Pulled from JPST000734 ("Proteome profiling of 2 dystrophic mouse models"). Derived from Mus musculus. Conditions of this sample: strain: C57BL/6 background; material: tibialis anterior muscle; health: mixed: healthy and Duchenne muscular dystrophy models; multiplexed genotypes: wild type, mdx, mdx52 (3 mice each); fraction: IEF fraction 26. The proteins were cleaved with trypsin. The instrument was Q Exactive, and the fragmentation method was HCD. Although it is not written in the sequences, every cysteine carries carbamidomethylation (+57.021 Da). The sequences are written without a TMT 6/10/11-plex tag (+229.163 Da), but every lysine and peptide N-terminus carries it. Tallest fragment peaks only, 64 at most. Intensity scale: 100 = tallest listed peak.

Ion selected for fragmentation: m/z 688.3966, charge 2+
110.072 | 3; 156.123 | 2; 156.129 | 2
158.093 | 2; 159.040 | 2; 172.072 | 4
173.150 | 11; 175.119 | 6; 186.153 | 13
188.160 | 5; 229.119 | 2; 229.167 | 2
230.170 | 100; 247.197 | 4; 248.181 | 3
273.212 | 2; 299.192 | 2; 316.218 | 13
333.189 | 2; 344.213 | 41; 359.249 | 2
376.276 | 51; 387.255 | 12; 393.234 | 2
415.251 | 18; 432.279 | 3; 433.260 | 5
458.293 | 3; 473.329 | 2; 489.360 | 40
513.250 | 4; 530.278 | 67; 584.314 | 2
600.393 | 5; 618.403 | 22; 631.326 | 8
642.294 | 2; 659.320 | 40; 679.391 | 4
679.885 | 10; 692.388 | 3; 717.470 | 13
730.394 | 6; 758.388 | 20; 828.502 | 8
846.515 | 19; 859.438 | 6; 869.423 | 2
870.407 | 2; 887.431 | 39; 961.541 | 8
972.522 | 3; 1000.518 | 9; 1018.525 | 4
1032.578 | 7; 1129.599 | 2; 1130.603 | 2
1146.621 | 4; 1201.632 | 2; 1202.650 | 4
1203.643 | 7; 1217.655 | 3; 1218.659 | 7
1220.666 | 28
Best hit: NADEVELK
Reliability: very high, 99%
PTMs: only the fixed ones
Precursor mass error: +1.9 ppm
Matched intensity: 80%
Backbone bonds with an ion: 7 of 7
Protein match: Collagen alpha-1(XII) chain (Col12a1, Q60847)
Location: 1337-1344
Organism: Mus musculus
Order taken from the database: none
Peak labels: 376.276 y1, 489.360 y2, 618.403 y3, 717.470 y4, 846.515 y5, 961.541 y6, 1032.578 y7, 344.213 b1, 415.251 b2, 530.278 b3, 659.320 b4, 758.388 b5, 887.431 b6, 1000.518 b7, 359.249 y1-NH3, 600.393 y3-H2O, 828.502 y5-H2O, 513.250 b3-NH3, 642.294 b4-NH3, 869.423 b6-H2O, 870.407 b6-NH3, 316.218 a1, 387.255 a2, 631.326 a4, 730.394 a5, 859.438 a6, 972.522 a7, 679.391 prec-H2O²⁺, 679.885 prec-NH3²⁺, 229.119 int EV, 230.170 tag ion